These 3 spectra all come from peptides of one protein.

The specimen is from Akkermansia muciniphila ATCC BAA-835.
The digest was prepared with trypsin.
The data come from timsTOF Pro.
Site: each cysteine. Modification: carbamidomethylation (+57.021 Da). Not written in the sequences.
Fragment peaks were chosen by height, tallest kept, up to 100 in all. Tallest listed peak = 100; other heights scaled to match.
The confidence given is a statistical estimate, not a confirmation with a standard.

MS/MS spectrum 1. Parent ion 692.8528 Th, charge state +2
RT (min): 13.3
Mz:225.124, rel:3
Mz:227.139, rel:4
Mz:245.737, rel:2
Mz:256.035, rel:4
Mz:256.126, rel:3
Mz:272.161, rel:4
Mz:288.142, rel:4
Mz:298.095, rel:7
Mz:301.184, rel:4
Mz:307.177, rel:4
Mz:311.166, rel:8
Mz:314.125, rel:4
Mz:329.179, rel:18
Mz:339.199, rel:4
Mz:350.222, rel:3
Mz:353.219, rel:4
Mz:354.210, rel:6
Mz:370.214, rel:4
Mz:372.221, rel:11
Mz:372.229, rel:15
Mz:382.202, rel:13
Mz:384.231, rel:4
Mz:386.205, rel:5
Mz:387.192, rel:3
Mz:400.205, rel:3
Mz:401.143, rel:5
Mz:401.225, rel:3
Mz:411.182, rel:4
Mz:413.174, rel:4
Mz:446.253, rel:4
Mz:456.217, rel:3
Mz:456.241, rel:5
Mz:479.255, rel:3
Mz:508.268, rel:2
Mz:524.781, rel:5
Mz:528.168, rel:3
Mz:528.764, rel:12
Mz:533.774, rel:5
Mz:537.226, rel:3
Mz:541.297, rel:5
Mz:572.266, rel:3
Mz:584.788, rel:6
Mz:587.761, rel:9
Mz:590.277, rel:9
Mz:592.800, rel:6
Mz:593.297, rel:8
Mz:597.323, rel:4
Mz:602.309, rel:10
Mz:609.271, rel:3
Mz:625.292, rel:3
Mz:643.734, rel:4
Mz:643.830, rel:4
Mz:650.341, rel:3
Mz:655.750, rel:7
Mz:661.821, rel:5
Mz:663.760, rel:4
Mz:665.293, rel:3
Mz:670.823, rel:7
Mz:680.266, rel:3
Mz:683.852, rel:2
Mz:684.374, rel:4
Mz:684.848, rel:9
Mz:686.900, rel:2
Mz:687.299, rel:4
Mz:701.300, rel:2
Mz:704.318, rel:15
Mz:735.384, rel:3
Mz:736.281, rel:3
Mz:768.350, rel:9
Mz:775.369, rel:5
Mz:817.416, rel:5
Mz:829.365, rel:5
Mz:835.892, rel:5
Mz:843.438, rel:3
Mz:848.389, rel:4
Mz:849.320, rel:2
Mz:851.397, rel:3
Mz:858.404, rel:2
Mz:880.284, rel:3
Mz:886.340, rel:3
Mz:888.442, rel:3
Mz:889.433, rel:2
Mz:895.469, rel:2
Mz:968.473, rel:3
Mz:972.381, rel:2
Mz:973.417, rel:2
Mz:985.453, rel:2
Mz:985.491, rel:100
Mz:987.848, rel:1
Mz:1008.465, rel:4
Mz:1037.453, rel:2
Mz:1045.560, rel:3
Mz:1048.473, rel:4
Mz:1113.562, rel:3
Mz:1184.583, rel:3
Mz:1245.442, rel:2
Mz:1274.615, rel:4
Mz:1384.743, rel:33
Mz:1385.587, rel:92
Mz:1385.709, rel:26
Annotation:
* 590.277 = y6
* 704.318 = y7 +N
* 817.416 = y8 +L
* 888.442 = y9 +A
* 985.491 = y10 +P
* 528.764 = y11(2+) +A
* 1113.562 = y12 +G
* 1184.583 = y13 +A
* 592.800 = y13(2+)
* 272.161 = b3 +SLA
* 329.179 = b4 +G
* 386.205 = y4-18
* 387.192 = y4-17
* 572.266 = y6-18
* 687.299 = y7-17
* 400.205 = y8-18(2+)
* 968.473 = y10-17
* 311.166 = b4-18
* 382.202 = b5-18
* 479.255 = b6-18
* 301.184 = a4
* 683.852 = precursor-18(2+)
* 353.219 = int APAL
* 593.297 = y13(2+) iso1
Leading candidate: SLAGAPALNADADAK
P(correct): 0.99

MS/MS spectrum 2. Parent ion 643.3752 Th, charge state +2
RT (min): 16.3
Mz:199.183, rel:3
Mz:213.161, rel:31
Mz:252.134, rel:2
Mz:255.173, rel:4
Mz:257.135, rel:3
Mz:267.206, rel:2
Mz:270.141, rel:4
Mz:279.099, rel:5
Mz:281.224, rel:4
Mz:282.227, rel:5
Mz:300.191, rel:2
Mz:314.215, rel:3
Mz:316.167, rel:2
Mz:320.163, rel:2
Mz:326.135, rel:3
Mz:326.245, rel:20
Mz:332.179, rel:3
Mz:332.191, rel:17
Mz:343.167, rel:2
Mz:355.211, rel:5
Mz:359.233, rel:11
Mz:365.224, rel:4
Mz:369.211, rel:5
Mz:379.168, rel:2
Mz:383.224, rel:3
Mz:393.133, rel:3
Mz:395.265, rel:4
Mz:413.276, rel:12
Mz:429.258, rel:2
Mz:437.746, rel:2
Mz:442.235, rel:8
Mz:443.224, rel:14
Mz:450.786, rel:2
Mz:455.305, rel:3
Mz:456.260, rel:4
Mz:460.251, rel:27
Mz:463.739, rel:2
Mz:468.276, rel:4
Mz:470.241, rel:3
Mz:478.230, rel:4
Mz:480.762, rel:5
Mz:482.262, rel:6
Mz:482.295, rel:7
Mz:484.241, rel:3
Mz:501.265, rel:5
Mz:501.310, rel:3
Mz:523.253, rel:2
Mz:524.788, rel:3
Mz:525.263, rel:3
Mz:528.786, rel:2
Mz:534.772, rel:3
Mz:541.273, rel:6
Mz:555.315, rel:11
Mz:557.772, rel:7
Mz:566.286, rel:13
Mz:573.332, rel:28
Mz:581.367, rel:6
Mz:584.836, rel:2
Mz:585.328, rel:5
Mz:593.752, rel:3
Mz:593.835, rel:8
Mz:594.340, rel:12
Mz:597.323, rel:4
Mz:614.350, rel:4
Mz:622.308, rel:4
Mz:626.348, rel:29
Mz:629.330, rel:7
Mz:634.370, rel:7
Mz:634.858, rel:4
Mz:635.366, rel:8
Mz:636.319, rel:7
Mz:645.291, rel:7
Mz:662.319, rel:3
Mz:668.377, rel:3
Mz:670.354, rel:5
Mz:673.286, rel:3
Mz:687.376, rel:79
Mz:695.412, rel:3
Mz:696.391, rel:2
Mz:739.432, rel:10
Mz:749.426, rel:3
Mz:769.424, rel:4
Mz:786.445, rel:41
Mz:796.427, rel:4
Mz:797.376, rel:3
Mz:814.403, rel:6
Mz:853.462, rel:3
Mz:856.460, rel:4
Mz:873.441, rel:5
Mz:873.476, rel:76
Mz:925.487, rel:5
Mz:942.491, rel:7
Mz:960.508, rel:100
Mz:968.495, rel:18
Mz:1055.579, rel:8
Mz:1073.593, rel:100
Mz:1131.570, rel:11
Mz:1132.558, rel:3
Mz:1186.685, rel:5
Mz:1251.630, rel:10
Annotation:
* 332.191 = y3 +NAK
* 460.251 = y4 +Q
* 573.332 = y5 +L
* 687.376 = y6 +N
* 786.445 = y7 +V
* 873.476 = y8 +S
* 960.508 = y9 +S
* 480.762 = y9(2+)
* 1073.593 = y10 +L
* 1186.685 = y11 +L
* 593.835 = y11(2+)
* 213.161 = b2 +VL
* 326.245 = b3 +L
* 413.276 = b4 +S
* 443.224 = y4-17
* 670.354 = y6-17
* 769.424 = y7-17
* 856.460 = y8-17
* 942.491 = y9-18
* 1055.579 = y10-18
* 528.786 = y10-17(2+)
* 584.836 = y11-18(2+)
* 585.328 = y11-17(2+)
* 395.265 = b4-18
* 482.295 = b5-18
* 581.367 = b6-18
* 695.412 = b7-18
* 696.391 = b7-17
* 634.370 = precursor-18(2+)
* 634.858 = precursor-17(2+)
* 594.340 = y11(2+) iso1
Leading candidate: VLLSSVNLQNAK
P(correct): 0.99

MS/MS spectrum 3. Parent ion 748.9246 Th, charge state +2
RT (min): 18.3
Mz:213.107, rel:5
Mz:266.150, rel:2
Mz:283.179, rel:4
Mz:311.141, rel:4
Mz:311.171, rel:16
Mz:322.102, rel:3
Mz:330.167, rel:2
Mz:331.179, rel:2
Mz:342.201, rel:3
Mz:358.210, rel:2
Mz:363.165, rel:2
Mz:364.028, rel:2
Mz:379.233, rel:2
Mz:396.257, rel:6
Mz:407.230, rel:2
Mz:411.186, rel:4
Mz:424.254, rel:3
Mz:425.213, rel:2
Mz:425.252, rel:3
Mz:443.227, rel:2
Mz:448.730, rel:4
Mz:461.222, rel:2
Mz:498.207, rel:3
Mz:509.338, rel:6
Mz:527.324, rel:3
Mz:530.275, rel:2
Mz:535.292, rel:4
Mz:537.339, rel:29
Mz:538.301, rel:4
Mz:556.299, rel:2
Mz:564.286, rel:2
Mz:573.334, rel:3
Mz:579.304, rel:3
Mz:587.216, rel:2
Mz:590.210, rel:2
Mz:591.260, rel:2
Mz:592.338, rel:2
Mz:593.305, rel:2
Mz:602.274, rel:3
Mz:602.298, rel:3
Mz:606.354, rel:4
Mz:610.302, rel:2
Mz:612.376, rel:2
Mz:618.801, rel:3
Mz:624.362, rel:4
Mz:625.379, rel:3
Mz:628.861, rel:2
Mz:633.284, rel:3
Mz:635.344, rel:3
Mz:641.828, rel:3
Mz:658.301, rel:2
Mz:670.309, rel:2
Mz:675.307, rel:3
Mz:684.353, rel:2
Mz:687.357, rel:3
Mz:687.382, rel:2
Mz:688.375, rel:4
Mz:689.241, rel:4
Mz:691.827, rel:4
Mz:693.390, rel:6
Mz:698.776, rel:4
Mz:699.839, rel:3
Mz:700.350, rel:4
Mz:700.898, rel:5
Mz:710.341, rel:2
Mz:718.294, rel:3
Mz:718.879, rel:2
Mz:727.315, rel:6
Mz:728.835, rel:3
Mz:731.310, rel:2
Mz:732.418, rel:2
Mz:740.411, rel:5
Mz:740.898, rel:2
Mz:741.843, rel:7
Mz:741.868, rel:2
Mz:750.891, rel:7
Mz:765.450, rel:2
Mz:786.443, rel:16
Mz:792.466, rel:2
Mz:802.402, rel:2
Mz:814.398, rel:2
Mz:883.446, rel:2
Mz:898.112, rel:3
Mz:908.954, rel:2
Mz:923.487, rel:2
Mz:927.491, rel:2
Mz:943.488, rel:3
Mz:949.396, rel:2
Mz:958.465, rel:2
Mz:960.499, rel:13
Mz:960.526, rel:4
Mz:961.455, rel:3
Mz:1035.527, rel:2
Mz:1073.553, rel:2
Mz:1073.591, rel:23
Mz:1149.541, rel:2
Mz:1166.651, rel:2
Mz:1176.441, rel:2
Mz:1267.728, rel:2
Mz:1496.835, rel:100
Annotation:
* 573.334 = y5
* 687.382 = y6 +N
* 786.443 = y7 +V
* 960.499 = y9 +SS
* 1073.591 = y10 +L
* 311.171 = b3 +PNV
* 424.254 = b4 +L
* 537.339 = b5 +L
* 624.362 = b6 +S
* 443.227 = y4-17
* 556.299 = y5-17
* 943.488 = y9-17
* 1267.728 = y12-18
* 407.230 = b4-17
* 606.354 = b6-18
* 693.390 = b7-18
* 792.466 = b8-18
* 283.179 = a3
* 396.257 = a4
* 740.411 = precursor-17(2+)
* 1496.835 = precursor
Leading candidate: PNVLLSSVNLQNAK
P(correct): 0.99

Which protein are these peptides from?
Uncharacterized protein (Amuc_1599, B2ULN2).

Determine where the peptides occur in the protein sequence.
SLAGAPALNADADAK (351-365), PNVLLSSVNLQNAK (467-480), VLLSSVNLQNAK (469-480).

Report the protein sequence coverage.
A total of 29 of 591 residues (5%).